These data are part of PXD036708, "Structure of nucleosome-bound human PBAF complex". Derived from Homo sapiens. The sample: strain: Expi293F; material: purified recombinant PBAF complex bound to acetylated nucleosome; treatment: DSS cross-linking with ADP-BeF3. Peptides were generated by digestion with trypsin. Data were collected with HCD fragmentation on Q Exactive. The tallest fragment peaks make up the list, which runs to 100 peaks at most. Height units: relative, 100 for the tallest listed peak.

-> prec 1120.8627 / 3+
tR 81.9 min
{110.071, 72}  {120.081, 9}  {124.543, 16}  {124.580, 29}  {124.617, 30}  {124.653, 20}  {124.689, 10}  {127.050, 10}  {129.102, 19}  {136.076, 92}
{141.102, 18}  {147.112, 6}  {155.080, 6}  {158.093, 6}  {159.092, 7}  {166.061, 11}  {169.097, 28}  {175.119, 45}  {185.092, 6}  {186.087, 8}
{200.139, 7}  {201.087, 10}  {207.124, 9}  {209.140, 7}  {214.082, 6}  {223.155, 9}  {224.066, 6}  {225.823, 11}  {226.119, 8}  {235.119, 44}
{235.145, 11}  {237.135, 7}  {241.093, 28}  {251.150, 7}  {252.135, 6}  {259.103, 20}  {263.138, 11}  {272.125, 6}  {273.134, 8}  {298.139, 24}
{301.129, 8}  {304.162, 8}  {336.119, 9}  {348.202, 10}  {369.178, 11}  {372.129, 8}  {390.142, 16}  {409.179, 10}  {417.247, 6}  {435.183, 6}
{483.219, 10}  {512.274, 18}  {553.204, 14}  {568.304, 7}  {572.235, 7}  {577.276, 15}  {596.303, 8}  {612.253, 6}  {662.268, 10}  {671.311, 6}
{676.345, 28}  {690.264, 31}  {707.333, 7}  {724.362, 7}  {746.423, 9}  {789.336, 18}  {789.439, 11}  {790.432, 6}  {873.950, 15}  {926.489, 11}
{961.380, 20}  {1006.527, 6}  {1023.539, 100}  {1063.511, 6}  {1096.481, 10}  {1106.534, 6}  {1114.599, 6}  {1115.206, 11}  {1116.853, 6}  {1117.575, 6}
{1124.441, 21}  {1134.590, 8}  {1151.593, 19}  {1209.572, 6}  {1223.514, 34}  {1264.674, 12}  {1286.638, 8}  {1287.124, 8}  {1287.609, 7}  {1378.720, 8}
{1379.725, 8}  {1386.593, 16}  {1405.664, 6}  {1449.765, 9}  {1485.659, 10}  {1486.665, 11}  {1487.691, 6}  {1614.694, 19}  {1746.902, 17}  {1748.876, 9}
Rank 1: [+57.0215]-NSMYHVGDYVYVEPAEANLQPHIVC[+57.0215]IER - leaning, 70%
Observed mass: 3359.566 Da
Peak assignments:
| m/z | ion |
|---|---|
| 110.071 | immonium H |
| 136.076 | immonium Y |
| 141.102 | internal-PA-CO |
| 158.093 | y1-NH3 |
| 169.097 | internal-PA |
| 175.119 | y1 |
| 186.087 | internal-AN |
| 201.087 | internal-AE |
| 207.124 | internal-PH-CO |
| 209.140 | internal-HV-CO |
| 223.155 | internal-HI-CO |
| 226.119 | internal-QP |
| 235.119 | internal-PH |
| 235.145 | internal-YV-CO |
| 237.135 | internal-HV |
| 241.093 | b2-H2O |
| 251.150 | internal-HI |
| 259.103 | b2 |
| 263.138 | internal-YV |
| 272.125 | internal-VGD |
| 273.134 | internal-YH-CO |
| 298.139 | internal-EPA |
| 301.129 | internal-YH |
| 304.162 | y2 |
| 336.119 | internal-GDY |
| 348.202 | internal-PHI |
| 369.178 | internal-PAEA |
| 372.129 | b3-H2O |
| 390.142 | b3 |
| 417.247 | y3 |
| 483.219 | internal-PAEAN |
| 512.274 | y8^2 |
| 553.204 | b4 |
| 577.276 | y4 |
| 596.303 | internal-PAEANL |
| 612.253 | b10^2 |
| 662.268 | a5 |
| 676.345 | y5 |
| 690.264 | b5 |
| 789.336 | b6 |
| 789.439 | y6 |
| 873.950 | y15^2 |
| 926.489 | y7 |
| 961.380 | b8 |
| 1006.527 | y8-NH3 |
| 1023.539 | y8 |
| 1096.481 | b19-H2O^2 |
| 1115.206 | prec-NH3^3 |
| 1124.441 | b9 |
| 1134.590 | y9-NH3 |
| 1151.593 | y9 |
| 1223.514 | b10 |
| 1264.674 | y10 |
| 1286.638 | y22^2 |
| 1378.720 | y11 |
| 1379.725 | y11 iso1 |
| 1386.593 | b11 |
| 1449.765 | y12 |
| 1485.659 | b12 |
| 1486.665 | b12 iso1 |
| 1614.694 | b13 |
| 1746.902 | y15 |